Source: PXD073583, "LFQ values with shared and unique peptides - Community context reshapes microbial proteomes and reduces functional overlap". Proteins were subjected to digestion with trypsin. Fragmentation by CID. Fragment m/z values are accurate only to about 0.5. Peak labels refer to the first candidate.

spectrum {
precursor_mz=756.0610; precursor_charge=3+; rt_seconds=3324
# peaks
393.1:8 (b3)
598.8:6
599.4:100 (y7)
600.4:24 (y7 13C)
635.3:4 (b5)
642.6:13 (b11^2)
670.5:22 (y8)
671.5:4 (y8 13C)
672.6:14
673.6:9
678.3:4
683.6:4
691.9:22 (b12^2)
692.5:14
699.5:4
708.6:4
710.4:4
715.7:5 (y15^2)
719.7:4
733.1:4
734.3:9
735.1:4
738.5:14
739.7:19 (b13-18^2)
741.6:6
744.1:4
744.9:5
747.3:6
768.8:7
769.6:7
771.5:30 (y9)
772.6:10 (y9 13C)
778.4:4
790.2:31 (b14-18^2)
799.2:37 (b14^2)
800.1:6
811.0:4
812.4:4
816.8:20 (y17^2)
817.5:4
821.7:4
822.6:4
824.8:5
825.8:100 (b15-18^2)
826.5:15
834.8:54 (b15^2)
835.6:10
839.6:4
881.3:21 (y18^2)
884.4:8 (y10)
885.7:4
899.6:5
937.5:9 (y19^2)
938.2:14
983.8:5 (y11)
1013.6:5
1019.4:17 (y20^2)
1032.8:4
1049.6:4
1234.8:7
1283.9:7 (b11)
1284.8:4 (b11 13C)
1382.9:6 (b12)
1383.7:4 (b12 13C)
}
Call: NDYIETTHPLVVITAPGPGSGK (0.99)
Formula: C101H160N26O33 | Calculated mass: 2265.1641 Da | Mass error: -1.3 ppm | Cleavages seen: 10 of 21 | From protein: Uncharacterized protein, UPF0371 family (SAMN02745229_00002, A0A1M5PIV7) | Location: 162-183 | Species: Butyrivibrio fibrisolvens | Observed mass: 2265.161 Da